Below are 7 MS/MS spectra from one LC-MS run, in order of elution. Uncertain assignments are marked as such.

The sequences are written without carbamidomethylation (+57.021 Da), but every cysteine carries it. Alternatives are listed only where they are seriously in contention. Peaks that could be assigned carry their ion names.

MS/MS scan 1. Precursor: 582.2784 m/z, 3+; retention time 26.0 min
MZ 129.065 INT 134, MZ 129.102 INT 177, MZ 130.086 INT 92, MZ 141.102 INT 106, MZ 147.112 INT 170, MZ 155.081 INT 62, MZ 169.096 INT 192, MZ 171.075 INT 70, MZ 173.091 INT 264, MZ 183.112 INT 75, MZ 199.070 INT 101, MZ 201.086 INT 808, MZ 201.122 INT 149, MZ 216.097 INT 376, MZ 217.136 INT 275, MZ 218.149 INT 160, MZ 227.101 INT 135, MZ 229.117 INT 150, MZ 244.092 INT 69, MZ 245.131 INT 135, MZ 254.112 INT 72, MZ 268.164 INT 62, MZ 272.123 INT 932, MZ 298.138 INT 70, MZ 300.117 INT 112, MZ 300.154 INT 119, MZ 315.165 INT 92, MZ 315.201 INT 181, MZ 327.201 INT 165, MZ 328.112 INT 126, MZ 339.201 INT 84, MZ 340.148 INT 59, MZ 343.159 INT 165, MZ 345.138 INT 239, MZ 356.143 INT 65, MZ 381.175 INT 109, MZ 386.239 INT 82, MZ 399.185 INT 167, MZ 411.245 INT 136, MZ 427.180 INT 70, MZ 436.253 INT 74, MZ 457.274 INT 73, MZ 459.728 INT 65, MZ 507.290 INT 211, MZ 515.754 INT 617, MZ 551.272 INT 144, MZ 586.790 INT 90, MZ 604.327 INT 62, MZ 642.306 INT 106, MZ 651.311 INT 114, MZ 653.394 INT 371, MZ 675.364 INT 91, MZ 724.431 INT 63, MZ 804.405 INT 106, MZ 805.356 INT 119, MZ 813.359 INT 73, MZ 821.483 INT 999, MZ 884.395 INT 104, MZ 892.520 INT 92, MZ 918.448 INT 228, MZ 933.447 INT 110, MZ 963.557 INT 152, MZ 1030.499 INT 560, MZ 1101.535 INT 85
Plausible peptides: no peptide assigned

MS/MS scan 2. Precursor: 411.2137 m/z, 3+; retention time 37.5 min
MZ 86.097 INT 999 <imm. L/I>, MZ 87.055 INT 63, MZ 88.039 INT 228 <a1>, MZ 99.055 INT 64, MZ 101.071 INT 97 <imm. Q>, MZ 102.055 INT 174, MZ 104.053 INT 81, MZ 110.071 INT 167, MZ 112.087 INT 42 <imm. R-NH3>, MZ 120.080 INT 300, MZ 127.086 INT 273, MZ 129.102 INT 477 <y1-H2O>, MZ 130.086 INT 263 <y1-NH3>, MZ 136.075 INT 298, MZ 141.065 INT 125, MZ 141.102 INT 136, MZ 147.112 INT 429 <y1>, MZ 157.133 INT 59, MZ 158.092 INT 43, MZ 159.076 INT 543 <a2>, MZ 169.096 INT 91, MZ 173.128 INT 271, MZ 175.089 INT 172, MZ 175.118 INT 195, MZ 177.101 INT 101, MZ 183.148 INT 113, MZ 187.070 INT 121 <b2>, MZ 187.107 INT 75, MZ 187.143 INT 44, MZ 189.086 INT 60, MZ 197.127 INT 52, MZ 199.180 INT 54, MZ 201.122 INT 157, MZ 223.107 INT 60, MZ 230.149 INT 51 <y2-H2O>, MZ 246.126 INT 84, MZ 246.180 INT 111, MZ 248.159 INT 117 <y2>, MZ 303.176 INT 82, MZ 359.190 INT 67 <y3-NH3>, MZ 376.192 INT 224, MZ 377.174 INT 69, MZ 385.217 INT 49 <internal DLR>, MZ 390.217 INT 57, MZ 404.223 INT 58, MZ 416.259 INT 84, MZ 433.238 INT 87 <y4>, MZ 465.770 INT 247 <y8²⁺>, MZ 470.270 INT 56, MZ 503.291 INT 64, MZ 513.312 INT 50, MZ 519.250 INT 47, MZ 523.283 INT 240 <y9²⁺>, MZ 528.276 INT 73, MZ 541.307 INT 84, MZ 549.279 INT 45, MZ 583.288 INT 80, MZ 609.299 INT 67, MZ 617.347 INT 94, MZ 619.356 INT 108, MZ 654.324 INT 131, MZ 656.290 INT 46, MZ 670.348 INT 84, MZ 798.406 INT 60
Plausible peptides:
1) DADLRDLGQTK 99%

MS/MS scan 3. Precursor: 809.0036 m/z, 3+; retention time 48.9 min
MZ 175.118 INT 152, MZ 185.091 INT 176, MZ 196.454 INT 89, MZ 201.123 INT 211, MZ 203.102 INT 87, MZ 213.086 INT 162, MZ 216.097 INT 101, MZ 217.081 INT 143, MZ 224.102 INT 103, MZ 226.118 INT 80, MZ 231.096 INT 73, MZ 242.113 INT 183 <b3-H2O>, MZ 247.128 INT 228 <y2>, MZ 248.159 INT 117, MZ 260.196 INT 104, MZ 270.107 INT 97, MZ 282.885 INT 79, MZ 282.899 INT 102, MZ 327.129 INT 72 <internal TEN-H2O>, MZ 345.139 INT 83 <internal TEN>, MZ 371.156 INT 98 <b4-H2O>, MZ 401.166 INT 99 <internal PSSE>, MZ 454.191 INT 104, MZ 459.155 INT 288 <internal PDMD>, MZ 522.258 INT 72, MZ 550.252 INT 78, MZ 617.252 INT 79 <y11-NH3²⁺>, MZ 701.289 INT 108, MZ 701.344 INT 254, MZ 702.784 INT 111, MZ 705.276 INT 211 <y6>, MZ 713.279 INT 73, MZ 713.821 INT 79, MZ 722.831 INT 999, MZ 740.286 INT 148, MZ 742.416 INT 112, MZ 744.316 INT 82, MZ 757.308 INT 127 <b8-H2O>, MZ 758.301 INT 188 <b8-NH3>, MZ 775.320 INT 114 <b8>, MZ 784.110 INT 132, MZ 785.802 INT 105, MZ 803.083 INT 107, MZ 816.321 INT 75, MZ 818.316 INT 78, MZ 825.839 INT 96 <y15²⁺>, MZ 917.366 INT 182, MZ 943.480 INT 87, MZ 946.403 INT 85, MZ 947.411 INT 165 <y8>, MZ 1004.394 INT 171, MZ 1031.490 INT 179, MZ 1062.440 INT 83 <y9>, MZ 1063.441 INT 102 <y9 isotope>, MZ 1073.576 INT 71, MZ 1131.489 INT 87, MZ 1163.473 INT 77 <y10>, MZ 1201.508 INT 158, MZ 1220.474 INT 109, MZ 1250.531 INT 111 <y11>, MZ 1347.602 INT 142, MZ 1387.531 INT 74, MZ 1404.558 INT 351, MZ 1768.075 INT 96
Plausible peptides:
1) GTTENTGNPSSESTDNKPDMDLD 90%
Probable co-eluting peptide: SGADSGICEGPVAGSVR, charge 2, m/z 809.88; its peaks: y1 175.118, b3 216.097, y8 742.416, y10 1031.490, b13 1201.508

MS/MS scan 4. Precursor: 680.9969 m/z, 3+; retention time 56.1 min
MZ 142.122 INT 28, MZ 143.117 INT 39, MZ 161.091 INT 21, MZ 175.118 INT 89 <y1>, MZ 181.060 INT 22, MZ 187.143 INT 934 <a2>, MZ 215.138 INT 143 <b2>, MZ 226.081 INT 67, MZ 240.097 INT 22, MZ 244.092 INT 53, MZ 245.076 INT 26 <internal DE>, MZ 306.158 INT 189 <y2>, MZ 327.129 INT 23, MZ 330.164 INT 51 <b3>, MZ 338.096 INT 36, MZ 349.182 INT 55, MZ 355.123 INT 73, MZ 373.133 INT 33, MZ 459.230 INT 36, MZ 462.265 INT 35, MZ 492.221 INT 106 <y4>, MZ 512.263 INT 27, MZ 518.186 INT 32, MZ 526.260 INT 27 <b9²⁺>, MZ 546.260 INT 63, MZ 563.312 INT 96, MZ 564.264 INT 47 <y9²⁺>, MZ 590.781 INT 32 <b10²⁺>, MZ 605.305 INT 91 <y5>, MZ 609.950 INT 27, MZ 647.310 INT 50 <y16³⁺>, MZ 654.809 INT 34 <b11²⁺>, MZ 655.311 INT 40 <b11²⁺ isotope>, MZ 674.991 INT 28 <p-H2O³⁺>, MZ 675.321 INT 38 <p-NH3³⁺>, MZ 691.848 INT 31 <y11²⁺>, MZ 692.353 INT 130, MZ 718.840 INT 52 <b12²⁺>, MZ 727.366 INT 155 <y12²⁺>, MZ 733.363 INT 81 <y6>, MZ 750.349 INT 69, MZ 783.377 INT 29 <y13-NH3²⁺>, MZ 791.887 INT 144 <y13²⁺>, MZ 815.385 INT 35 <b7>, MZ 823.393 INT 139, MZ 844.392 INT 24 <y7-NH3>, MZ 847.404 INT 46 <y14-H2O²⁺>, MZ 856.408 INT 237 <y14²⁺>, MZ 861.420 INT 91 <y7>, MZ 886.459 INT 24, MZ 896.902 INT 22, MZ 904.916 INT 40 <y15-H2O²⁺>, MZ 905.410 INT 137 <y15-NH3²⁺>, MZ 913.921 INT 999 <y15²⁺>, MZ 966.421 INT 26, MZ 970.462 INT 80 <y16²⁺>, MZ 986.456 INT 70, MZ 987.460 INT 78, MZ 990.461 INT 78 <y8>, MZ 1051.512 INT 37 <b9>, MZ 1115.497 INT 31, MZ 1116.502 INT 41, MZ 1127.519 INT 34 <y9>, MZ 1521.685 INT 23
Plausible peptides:
1) TLDEEARVHEQQLGEMR 99%

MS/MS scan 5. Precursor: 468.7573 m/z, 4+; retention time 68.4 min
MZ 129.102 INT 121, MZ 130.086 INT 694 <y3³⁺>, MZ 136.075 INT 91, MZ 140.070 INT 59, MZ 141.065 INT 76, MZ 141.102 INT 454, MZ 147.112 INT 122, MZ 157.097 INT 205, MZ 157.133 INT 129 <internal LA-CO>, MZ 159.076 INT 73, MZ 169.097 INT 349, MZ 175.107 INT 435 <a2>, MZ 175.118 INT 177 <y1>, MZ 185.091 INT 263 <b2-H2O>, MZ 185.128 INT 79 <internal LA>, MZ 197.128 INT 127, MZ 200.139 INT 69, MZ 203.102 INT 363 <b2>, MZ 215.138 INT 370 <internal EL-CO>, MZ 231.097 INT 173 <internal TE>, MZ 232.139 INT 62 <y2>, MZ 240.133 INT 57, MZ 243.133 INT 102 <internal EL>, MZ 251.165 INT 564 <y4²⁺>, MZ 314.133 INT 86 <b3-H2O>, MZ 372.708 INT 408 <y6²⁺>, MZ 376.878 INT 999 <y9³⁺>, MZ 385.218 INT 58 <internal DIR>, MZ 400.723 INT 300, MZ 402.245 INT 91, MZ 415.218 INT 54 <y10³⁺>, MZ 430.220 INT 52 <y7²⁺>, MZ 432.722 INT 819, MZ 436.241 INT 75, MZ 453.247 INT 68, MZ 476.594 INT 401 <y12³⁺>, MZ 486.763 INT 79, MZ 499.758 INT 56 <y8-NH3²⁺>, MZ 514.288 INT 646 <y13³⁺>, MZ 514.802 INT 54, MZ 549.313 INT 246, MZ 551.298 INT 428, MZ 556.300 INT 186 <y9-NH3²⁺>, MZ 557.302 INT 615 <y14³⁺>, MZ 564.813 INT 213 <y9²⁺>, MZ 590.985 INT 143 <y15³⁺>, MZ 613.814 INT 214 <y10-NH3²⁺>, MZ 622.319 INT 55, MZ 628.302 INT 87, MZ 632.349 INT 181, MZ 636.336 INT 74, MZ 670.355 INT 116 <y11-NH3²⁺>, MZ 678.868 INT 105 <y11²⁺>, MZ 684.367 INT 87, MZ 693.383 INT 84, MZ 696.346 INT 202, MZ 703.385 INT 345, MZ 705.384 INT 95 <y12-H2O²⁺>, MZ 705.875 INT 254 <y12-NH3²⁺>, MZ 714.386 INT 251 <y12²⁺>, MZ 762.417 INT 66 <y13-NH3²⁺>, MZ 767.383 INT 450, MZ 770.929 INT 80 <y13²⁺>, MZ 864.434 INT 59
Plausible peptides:
1) TTELAIDIRDNELRGR 90%
Probable co-eluting peptide: APAM[+15.9949]FNIR, charge 2, m/z 468.24; its peaks: b2 169.097, b3 240.133, y3 402.245, y4 549.313, y5 696.346, y6 767.383, y7 864.434

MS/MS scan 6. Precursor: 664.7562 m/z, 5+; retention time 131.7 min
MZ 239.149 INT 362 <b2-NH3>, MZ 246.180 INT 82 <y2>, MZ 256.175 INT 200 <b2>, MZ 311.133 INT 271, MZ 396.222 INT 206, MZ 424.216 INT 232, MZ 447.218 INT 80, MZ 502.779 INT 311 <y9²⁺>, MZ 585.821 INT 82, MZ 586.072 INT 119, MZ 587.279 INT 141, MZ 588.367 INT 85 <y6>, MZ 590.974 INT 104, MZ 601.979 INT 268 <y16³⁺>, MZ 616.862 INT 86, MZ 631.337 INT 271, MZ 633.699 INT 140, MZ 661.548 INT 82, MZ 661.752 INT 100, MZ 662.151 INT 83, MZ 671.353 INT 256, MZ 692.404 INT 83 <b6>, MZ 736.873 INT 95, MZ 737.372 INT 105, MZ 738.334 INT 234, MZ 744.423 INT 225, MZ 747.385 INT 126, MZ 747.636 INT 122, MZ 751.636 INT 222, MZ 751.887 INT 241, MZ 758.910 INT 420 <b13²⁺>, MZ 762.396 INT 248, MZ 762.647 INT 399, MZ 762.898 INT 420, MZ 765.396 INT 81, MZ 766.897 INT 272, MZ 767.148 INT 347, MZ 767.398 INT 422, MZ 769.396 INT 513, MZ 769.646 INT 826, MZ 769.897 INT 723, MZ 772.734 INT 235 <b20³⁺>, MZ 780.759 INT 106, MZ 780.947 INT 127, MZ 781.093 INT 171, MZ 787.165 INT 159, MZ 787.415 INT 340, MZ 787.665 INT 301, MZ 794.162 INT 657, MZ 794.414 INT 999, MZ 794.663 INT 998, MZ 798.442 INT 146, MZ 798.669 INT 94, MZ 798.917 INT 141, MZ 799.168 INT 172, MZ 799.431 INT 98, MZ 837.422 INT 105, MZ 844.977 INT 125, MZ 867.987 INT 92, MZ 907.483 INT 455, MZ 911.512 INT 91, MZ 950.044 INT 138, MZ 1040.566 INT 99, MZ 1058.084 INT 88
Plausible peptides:
1) VRPPLEQSRPLQDSADRLQEMREIASAVK 90%

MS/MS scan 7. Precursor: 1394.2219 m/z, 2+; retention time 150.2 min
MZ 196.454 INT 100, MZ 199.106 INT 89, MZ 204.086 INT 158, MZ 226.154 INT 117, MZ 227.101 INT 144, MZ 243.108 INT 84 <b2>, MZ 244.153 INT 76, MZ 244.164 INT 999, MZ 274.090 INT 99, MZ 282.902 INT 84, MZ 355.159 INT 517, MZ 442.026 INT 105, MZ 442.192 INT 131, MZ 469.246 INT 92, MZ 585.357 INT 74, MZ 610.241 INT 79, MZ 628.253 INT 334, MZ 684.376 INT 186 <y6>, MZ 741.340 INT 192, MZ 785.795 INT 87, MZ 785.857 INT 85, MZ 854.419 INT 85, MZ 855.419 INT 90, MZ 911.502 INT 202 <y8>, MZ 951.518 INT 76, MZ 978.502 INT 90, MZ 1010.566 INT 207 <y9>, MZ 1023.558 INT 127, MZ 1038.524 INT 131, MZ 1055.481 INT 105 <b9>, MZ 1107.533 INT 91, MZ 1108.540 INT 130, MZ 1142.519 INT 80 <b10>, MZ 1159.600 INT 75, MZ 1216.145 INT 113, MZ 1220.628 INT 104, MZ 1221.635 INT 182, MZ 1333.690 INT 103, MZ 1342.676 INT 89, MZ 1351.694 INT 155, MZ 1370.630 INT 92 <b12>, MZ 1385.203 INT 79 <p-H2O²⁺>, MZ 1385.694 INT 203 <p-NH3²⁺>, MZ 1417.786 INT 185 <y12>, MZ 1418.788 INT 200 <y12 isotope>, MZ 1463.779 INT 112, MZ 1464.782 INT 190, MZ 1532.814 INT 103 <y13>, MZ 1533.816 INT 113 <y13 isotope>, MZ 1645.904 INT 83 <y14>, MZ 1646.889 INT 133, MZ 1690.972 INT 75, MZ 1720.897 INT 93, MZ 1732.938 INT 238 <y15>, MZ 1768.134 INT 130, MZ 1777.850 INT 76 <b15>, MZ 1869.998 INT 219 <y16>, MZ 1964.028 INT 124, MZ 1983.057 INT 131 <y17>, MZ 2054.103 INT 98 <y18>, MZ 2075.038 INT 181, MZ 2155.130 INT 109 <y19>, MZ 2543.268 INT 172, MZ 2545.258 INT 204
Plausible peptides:
1) NQDFQTALHSLDFFLVNLPNNAIR 90%

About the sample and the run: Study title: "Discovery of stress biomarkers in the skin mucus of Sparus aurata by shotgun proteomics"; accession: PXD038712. The sample analysed here came from Sparus aurata. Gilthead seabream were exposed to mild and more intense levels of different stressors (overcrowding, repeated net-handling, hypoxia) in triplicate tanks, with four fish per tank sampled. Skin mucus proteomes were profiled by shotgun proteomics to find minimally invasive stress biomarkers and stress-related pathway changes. Sample details: material: skin mucus; treatment: hypoxia. Cleaved with trypsin. These spectra were measured on Q Exactive.